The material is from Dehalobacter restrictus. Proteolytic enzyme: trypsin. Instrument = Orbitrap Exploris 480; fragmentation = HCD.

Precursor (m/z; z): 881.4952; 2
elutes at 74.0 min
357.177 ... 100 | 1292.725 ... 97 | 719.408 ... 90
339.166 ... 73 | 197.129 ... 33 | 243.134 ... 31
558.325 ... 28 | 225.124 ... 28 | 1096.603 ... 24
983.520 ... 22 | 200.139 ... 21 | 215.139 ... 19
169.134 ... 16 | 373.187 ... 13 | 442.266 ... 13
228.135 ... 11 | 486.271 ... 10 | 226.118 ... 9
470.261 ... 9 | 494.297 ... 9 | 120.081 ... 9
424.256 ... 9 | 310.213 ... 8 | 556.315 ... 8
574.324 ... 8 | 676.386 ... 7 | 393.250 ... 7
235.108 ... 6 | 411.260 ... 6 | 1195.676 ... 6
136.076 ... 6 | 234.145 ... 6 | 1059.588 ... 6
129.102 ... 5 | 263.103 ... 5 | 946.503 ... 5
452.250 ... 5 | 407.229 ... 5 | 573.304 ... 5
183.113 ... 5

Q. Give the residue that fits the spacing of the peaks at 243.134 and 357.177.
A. Subtraction gives 114.043, which matches the residue mass of asparagine (N) (114.043).

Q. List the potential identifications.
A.
1. ELNIPVLTYPQFLSK, probability 99%

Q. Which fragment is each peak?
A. 120.08: Imm-F, 129.10: y1-H2O, 136.08: Imm-Y, 169.13: PV-CO internal, 197.13: PV internal, 200.14: LN-CO internal, 215.14: a2, 225.12: b2-H2O, 226.12: PQ internal, 228.14: LN internal, 234.15: y2, 243.13: b2, 310.21: IPV internal, 339.17: b3-H2O, 357.18: b3, 373.19: PQF internal, 411.26: PVLT internal, 424.26: NIPV internal, 442.27: a4, 452.25: b4-H2O, 470.26: b4, 486.27: PQFL internal, 494.30: y4, 573.30: PQFLS internal, 574.32: PVLTY internal, 719.41: y6, 983.52: y8, 1096.60: y9, 1195.68: y10, 1292.73: y11

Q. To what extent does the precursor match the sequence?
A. From the calculated m/z, 881.4929, an error of +2.6 ppm follows.

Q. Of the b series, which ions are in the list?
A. b2, b3 and b4.

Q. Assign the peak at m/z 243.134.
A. The peak at m/z 243.134 comes from b2, that is, the first 2 residues (EL), charge 1+.

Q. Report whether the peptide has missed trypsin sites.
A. No missed cleavages.